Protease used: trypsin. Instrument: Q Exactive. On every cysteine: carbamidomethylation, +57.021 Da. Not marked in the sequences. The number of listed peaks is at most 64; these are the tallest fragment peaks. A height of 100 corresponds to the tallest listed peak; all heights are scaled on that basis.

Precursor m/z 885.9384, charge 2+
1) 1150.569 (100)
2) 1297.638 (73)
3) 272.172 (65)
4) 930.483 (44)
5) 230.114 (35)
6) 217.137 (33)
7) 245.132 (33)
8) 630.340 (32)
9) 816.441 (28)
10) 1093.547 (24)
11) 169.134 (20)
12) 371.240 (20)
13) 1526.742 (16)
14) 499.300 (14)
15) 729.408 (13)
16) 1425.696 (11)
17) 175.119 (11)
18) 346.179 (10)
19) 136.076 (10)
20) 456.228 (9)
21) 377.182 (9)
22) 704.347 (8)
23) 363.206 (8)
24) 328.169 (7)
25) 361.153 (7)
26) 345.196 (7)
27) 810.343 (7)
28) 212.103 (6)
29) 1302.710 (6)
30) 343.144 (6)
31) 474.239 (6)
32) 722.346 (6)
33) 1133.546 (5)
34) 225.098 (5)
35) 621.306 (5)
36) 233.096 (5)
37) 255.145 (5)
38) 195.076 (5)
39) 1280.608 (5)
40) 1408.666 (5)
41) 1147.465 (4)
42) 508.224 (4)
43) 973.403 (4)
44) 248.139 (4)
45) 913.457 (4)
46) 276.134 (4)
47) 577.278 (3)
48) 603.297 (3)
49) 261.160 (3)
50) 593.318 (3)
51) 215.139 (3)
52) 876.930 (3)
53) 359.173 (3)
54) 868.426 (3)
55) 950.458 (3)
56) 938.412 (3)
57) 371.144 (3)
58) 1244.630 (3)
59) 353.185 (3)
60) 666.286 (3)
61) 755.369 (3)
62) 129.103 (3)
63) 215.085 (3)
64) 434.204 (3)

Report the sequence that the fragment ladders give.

With m/z 885.9384 and charge 2+, the precursor has a neutral mass of 1769.862 Da.

The y-ion series, read from the C-terminus, with a start of 19.018 (water plus a proton):
y1 175.119: +156.101 = R
y2 272.172: +97.053 = P
y3 371.240: +99.068 = V
y4 499.300: +128.060 = Q
y5 630.340: +131.040 = M
y6 729.408: +99.068 = V
y7 816.441: +87.033 = S
y8 930.483: +114.042 = N
y9 1093.547: +163.064 = Y
y10 1150.569: +57.022 = G
y11 1297.638: +147.069 = F
y12 1425.696: +128.058 = Q
y13 1526.742: +101.046 = T
Mass difference, last y ion to MH+: 244.13 = a gap (could be F + P, or L/I + M, in either order)

b series, reading in from the N-terminus, initial value a proton (1.007):
b2 245.132: +244.125 = a gap (could be F + P, or L/I + M, in either order)
b3 346.179: +101.047 = T
b4 474.239: +128.060 = Q
b5 621.306: +147.067 = F

Partial sequence: [gap 244.125]TQFGYNSVMQVPR.

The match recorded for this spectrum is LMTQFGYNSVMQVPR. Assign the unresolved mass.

LM accounts for the 244.125 gap (calc. 244.125).
Peptide mass: 1769.859 Da (calculated).

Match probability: 99%
Fragment matches:
175.119 y1
272.172 y2
371.240 y3
499.300 y4
630.340 y5
729.408 y6
816.441 y7
930.483 y8
1093.547 y9
1150.569 y10
1297.638 y11
1425.696 y12
1526.742 y13
245.132 b2
346.179 b3
474.239 b4
621.306 b5
255.145 y2-NH3
913.457 y8-NH3
1133.546 y10-NH3
1280.608 y11-NH3
1408.666 y12-NH3
704.347 y12-H2O++
755.369 y13-NH3++
328.169 b3-H2O
456.228 b4-H2O
603.297 b5-H2O
938.412 b8-NH3
217.137 a2
593.318 a5
876.930 precursor-H2O++
212.103 internal TQ-H2O
215.085 internal MT-H2O
230.114 internal TQ
233.096 internal MT
248.139 internal QF-CO
276.134 internal QF
343.144 internal MTQ-H2O
359.173 internal VMQ
361.153 internal MTQ
377.182 internal TQF
434.204 internal TQFG
508.224 internal MTQF
136.076 imm. Y